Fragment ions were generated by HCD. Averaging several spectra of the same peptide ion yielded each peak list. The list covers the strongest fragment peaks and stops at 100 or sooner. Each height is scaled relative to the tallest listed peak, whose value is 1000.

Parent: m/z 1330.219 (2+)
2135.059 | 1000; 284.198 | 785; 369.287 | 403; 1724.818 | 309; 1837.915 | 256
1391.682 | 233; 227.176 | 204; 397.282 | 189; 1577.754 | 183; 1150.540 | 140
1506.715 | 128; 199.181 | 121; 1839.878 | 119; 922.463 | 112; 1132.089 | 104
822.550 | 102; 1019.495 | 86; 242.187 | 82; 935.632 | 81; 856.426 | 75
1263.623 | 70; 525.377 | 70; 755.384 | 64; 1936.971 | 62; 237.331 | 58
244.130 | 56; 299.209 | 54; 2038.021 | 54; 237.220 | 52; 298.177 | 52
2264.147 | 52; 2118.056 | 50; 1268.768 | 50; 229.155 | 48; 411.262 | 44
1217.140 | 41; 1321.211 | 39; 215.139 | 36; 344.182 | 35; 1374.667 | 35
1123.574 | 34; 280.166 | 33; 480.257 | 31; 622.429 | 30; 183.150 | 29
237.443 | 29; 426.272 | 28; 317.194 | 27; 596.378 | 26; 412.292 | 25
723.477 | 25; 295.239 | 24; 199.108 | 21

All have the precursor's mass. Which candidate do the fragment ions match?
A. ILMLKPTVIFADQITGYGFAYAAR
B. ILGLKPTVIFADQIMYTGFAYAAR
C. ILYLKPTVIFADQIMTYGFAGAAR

B
b and y ions matched in the spectrum: 5 for A, 26 for B and 3 for C.

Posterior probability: 0.99
Identified fragments:
internal PT 199.108
a2 199.181
b2 227.176
internal LK 242.187
internal PTV-H2O 280.166
b3 284.198
internal PTV 298.177
internal GLK 299.209
y3 317.194
a4 369.287
b4 397.282
internal PTVI 411.262
internal LGLK 412.292
internal KPTV 426.272
y4 480.257
b5 525.377
b6 622.429
b7 723.477
y7 755.384
b8 822.550
y8 856.426
b9 935.632
y9 1019.495
y20-NH3^2 1123.574
y20^2 1132.089
y10 1150.540
y22^2 1217.140
y11 1263.623
b12 1268.768
p-H2O^2 1321.211
y12-NH3 1374.667
y12 1391.682
y13 1506.715
y14 1577.754
y15 1724.818
y16 1837.915
y17 1936.971
y18 2038.021
y19-NH3 2118.056
y19 2135.059